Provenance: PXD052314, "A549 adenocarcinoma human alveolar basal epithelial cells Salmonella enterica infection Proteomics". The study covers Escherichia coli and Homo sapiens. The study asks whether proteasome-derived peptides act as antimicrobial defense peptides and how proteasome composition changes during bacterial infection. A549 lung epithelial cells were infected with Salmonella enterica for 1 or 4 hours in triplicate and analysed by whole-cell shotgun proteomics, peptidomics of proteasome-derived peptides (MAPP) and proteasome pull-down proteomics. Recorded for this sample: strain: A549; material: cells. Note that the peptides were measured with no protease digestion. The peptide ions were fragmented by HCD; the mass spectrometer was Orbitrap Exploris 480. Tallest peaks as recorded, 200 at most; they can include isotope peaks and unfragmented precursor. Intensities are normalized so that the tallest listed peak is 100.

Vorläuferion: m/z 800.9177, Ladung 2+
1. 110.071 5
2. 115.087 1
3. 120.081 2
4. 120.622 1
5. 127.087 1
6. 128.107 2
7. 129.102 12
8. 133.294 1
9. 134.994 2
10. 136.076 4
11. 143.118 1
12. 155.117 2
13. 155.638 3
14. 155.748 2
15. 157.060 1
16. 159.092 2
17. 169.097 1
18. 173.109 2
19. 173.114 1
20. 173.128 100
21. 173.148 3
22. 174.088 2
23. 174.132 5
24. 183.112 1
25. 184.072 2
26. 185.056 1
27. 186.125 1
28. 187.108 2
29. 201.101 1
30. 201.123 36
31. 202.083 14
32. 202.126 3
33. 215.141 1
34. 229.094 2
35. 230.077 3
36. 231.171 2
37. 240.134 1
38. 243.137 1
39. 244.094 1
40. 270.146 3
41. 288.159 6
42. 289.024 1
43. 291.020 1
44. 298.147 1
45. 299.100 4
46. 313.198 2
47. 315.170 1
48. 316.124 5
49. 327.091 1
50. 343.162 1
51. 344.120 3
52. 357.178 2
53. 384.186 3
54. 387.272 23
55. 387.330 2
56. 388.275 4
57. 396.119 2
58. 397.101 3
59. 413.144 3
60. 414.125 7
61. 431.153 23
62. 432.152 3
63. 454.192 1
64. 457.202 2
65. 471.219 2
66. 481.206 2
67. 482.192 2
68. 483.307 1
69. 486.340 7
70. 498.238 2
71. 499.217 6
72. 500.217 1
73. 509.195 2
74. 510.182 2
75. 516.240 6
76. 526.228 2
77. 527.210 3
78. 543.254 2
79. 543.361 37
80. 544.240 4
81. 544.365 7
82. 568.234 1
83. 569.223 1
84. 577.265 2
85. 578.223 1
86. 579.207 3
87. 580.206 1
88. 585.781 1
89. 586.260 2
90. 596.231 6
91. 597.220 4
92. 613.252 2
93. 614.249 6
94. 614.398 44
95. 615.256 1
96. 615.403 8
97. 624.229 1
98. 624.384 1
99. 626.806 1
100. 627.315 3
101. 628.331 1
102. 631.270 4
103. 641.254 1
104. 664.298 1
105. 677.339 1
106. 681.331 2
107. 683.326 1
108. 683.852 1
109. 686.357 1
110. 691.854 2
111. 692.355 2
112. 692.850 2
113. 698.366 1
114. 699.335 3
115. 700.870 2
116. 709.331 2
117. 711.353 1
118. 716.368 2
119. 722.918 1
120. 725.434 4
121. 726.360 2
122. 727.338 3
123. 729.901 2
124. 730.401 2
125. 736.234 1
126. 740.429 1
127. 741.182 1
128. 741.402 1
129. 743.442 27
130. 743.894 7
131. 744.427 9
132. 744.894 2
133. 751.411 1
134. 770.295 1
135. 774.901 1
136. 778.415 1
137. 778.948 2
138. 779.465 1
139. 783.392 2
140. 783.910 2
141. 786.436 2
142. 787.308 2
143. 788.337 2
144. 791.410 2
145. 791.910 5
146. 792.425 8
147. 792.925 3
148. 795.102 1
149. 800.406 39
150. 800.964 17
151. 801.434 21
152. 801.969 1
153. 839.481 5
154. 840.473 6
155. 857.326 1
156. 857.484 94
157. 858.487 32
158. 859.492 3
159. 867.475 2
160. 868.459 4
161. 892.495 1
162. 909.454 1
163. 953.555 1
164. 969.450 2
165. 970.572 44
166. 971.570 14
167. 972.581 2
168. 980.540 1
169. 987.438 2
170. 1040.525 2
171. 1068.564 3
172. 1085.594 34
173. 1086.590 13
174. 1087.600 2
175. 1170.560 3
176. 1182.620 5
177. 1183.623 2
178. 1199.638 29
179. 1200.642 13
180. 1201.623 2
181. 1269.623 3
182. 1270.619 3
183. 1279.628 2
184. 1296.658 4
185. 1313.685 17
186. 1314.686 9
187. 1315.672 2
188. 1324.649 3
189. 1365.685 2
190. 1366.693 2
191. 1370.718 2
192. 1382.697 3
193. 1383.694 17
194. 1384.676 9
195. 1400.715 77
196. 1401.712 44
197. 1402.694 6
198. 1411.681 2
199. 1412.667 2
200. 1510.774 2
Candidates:
#1 TVSNNDINEAGVRVL | 99%
Matched intensity: 70% | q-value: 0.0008 | Protein: Ribonuclease inhibitor (RNH1, P13489) | Protein positions: 176-190 | Precursor neutral mass: 1599.821 Da | Residues the ladder does not order: T1-V2, V14-L15
Ion assignments: 169.097 [int VS-18], 173.128 [a2], 174.088 [int SN-28], 174.132 [a2 M+1], 183.112 [b2-18], 184.072 [int SN-18], 187.108 [int VS], 201.123 [b2], 202.083 [int SN], 202.126 [b2 M+1], 229.094 [int NN], 230.077 [int ND], 231.171 [y2], 244.094 [int NE], 270.146 [b3-18], 288.159 [b3], 313.198 [int GVR], 316.124 [int SNN], 343.162 [int NDI], 344.120 [int NND], 357.178 [int INE], 384.186 [b4-18], 387.272 [y3], 388.275 [y3 M+1], 431.153 [int SNND], 432.152 [int SNND M+1], 457.202 [int NNDI], 486.340 [y4], 499.217 [b5-17], 500.217 [b5-17 M+1], 516.240 [b5], 543.361 [y5], 544.365 [y5 M+1], 613.252 [b6-18], 614.398 [y6], 615.403 [y6 M+1], 631.270 [b6], 691.854 [y13-18^2], 692.355 [y13-18^2 M+1], 692.850 [y13-18^2 M+2], 725.434 [y7-18], 726.360 [b14-18^2], 743.442 [y7], 791.910 [prec-18^2], 839.481 [y8-18], 857.484 [y8], 858.487 [y8 M+1], 859.492 [y8 M+2], 970.572 [y9], 971.570 [y9 M+1], 972.581 [y9 M+2], 987.438 [b9], 1068.564 [y10-17], 1085.594 [y10], 1086.590 [y10 M+1], 1087.600 [y10 M+2], 1182.620 [y11-17], 1183.623 [y11-17 M+1], 1199.638 [y11], 1200.642 [y11 M+1], 1296.658 [y12-17], 1313.685 [y12], 1314.686 [y12 M+1], 1382.697 [y13-18], 1383.694 [y13-17], 1400.715 [y13], 1401.712 [y13 M+1]